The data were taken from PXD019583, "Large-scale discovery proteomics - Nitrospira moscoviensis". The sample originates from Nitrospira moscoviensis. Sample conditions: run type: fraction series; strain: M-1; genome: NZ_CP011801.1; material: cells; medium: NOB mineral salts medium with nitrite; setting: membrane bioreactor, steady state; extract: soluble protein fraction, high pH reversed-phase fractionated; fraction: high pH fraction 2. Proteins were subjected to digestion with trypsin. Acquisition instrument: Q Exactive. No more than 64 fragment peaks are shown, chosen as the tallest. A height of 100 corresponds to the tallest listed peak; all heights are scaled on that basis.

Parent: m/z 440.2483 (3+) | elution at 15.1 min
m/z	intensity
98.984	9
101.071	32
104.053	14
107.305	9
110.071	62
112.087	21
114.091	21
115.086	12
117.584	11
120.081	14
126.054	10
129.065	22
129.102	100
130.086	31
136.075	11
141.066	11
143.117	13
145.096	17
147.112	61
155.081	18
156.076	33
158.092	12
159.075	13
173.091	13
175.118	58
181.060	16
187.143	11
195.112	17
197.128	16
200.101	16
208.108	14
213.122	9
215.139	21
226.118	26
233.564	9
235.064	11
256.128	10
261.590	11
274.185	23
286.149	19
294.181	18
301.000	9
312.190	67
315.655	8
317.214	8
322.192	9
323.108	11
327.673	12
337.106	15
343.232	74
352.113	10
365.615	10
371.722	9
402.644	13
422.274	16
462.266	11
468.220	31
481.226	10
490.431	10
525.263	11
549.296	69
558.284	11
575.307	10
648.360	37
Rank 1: KEGDKLVSTSVR
Posterior probability: 99%
Also possible: none close
Molecular formula: C55H99N17O20; Monoisotopic mass: 1317.7252 Da; Precursor mass error: -1.6 ppm; From protein: Membrane protein insertase YidC (oxaA, A0A0K2G780); Species: Nitrospira moscoviensis
Ion assignments: 112.087 -> imm(R-NH3) | 158.092 -> y1-NH3 | 175.118 -> y1 | 274.185 -> y2 | 327.673 -> b6-NH3^2 | 462.266 -> y4 | 549.296 -> y5 | 558.284 -> b5 | 648.360 -> y6